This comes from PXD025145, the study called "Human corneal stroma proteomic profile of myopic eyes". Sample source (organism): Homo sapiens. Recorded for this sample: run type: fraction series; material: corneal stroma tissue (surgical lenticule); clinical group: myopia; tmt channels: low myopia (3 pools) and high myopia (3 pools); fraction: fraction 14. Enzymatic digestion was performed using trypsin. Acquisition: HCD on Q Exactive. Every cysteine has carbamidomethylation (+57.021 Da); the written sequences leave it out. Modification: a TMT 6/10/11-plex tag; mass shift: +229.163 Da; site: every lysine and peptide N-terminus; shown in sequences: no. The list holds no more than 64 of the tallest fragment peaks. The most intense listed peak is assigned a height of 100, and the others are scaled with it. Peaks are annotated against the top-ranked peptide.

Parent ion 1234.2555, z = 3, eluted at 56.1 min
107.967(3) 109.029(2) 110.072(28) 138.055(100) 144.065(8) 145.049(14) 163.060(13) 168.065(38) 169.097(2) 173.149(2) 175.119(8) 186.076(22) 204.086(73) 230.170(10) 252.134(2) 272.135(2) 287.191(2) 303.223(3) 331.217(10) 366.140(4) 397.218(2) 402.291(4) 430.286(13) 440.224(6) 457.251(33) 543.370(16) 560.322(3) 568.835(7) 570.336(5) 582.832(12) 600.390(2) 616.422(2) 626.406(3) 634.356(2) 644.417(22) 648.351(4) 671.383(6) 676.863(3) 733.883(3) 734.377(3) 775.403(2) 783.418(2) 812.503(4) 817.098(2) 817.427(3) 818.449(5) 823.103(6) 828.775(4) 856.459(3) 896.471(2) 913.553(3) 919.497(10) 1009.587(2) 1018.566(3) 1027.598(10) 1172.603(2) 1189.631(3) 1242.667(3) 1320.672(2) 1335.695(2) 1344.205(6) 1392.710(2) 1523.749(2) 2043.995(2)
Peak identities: y1 (175.119); y4 (457.251); y5 (570.336); y6 (671.383); y7 (818.449); y8 (919.497); y9 (1018.566); y11 (1189.631); y12 (1320.672); b1 (331.217); b2 (430.286); b3 (543.370); b4 (644.417); b6 (812.503); b7 (913.553); b8 (1027.598); b9^2 (582.832); b10^2 (648.351); b11^2 (676.863); b12^2 (733.883); b13^2 (783.418); y2-17 (272.135); y4-17 (440.224); y11-17 (1172.603); b4-18 (626.406); b8-18 (1009.587); b11-17 (1335.695); a1 (303.223); a2 (402.291); a4 (616.422); ox HexNAc fragment (138.055); ox HexNAc fragment (144.065); ox HexNAc-2H2O (168.065); ox HexNAc-H2O (186.076); ox HexNAc (204.086); ox HexHexNAc (366.140); Y0^3 (828.775); Y1^3 (896.471); Y0^2 (1242.667); Y1^2 (1344.205); internal PA (169.097); imm(H) (110.072); tag ion (230.170)
Potential peptides:
1. TVLTPATNHMGN(HexNAc2Hex5)VTFTIPANR [0.90]
Modifications: an N-glycan of composition HexNAc2Hex5 on N12; Molecular formula: C152[13C]4H255N32[15N]O67S; Intensity explained: 86%; Bonds covered: 17 of 20; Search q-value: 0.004; Protein match: Complement C3 (C3, P01024); Position in protein: 74-94; Species: Homo sapiens; Order not fixed by the main ion series: P5-A6, P18-N20